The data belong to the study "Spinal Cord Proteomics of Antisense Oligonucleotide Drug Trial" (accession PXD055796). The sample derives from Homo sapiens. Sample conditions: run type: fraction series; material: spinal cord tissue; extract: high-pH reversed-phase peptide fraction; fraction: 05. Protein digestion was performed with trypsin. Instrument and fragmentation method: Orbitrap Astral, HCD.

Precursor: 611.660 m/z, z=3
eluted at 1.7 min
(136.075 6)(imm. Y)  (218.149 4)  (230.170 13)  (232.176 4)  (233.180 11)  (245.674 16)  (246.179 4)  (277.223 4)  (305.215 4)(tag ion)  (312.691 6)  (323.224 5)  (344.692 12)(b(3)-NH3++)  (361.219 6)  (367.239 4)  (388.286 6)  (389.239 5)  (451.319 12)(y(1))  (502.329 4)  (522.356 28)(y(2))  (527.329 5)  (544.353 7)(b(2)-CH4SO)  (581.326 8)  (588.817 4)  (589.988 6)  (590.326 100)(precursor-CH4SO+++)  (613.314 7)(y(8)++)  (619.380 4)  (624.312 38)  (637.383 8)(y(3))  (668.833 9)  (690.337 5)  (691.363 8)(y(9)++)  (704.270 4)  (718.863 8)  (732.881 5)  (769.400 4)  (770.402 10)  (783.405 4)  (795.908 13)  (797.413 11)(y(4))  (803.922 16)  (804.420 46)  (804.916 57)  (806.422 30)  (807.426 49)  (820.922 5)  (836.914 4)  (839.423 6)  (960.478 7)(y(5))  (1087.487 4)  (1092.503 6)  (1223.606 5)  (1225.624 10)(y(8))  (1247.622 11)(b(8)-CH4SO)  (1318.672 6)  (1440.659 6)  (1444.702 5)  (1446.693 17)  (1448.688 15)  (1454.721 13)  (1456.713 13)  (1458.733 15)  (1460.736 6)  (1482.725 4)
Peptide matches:
- [TMTpro]-M[Oxidation]RPPAYC[Carbamidomethyl]DAK[TMTpro] (90%)
Mods: a TMTpro tag on the N-terminus, oxidation on M1, carbamidomethylation on C7 and a TMTpro tag on K10 | Elemental formula: C67[13C]14H131N17[15N]4O22S2 | Calculated monoisotopic mass: 1831.9570 Da | Organism: Homo sapiens | Neutral mass: 1831.958 Da | Stretches of unproven order: P3-A5